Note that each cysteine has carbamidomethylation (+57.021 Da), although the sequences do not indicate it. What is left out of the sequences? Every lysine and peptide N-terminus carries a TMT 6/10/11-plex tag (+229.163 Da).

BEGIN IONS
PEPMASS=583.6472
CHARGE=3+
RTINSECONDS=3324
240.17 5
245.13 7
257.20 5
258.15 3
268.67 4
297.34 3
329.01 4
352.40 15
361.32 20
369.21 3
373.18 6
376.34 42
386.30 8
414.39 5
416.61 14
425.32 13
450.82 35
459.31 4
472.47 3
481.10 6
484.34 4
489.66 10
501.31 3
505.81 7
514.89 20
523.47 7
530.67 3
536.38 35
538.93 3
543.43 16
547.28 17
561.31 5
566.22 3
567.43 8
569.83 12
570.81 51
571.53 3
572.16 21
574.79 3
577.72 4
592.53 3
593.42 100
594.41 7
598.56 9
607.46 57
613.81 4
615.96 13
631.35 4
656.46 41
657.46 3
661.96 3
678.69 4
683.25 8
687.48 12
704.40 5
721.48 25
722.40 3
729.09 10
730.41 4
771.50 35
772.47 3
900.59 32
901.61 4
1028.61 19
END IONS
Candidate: AIEIDEQQGCK (99%)
PTMs: only the fixed ones; Molecular formula: C68[13C]8H127N17[15N]2O25S; Theoretical neutral mass: 1747.9180 Da; Mass error: +1.0 ppm; Cleavages seen: 9 of 10; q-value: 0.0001; From protein: FGFR1 oncogene partner 2 (FGFR1OP2, Q9NVK5); Position in protein: 189-199; Protein's organism: Homo sapiens; Observed mass: 1747.920 Da; Stretches of unproven order: A1-I2
Labelled peaks: y1 = 376.34, y2 = 536.38, y2++ = 268.67, y3 = 593.42, y4 = 721.48, y4++ = 361.32, y5++ = 425.32, y6++ = 489.66, y7++ = 547.28, b2 = 414.39, b3 = 543.43, b4 = 656.46, b5 = 771.50, b6 = 900.59, b6++ = 450.82, b7 = 1028.61, b7++ = 514.89, b9++ = 607.46, b10++ = 687.48, y4-NH3 = 704.40, b8-H2O++ = 569.83, b9-H2O++ = 598.56, b5++ or a2 = 386.30, y3 isotope = 594.41, b4 isotope = 657.46, y4 isotope = 722.40, b5 isotope = 772.47, b6 isotope = 901.61

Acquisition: Material from Homo sapiens was analysed. Sample details: run type: fraction series; strain: Jurkat; material: cells; health: T-cell acute lymphoblastic leukemia cell line; time: 4 hours; tmt channels: vehicle (DMSO) x3, ALV1 1 µM, ALV2 1 µM; fraction: 12. Proteolysis was carried out with trypsin. Note that the data were acquired on Orbitrap Fusion Lumos with CID fragmentation. MS2 resolution: low (0.5 m/z tolerance).